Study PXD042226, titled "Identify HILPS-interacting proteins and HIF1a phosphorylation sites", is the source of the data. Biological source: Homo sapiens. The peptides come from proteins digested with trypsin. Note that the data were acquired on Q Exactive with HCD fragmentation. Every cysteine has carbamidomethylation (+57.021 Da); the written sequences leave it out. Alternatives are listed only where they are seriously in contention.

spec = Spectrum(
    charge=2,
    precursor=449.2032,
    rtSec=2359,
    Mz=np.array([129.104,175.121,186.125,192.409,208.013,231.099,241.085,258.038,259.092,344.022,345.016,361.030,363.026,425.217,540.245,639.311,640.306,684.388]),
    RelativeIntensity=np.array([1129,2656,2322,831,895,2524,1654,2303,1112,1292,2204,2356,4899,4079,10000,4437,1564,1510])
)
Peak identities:
mz,ion
540.245,y4
639.311,y5
425.217,y3
175.121,y1
231.099,a2
241.085,b2-H2O
259.092,b2
Possible sequences:
1. EEVDSYR (0.98)
Mods: none | Elemental formula: C37H56N10O16 | Theoretical neutral mass: 896.3876 Da | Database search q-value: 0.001 | Protein: Acetyl-CoA carboxylase 2 (ACACB, O00763) | Position in protein: 872-878 | Taxon: Homo sapiens | Precursor neutral mass: 896.392 Da